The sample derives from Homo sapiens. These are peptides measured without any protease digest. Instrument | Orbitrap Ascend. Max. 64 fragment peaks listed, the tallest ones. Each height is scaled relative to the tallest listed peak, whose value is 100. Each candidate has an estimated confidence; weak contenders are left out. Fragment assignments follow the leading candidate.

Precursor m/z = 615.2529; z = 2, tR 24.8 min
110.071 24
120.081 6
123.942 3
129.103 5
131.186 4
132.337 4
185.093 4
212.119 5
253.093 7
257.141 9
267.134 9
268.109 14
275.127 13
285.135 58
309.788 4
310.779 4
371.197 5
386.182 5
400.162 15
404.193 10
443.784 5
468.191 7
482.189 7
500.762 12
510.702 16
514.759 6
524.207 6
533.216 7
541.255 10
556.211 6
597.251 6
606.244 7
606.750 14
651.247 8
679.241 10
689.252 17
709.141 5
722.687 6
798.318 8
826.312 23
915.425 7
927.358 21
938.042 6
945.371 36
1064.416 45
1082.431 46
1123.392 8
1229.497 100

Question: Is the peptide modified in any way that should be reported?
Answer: No modifications to list.

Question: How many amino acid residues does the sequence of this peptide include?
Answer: 10 residues long.

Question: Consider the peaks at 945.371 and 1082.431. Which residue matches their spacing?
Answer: Observed 137.060, residue mass 137.059, matched to histidine (H).

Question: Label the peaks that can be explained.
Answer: 267.13 (y(2)), 404.19 (y(3)), 541.26 (y(4)), 945.37 (y(8)), 1082.43 (y(9)), 285.14 (b(2)), 400.16 (b(3)), 689.25 (b(6)), 826.31 (b(7)), 482.19 (b(8)++), 1064.42 (b(9)), 386.18 (y(3)-H2O), 927.36 (y(8)-H2O), 556.21 (b(5)-H2O), 257.14 (a(2)), 798.32 (a(7)), 606.24 (prec-H2O++), 1229.50 (prec), 253.09 (internal HD), 275.13 (internal HH), 110.07 (immonium H), 120.08 (immonium F)

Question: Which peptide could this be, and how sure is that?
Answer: FHDSSDHHTF (prob. 99%)

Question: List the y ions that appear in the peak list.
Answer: y2, y3, y4, y8 and y9.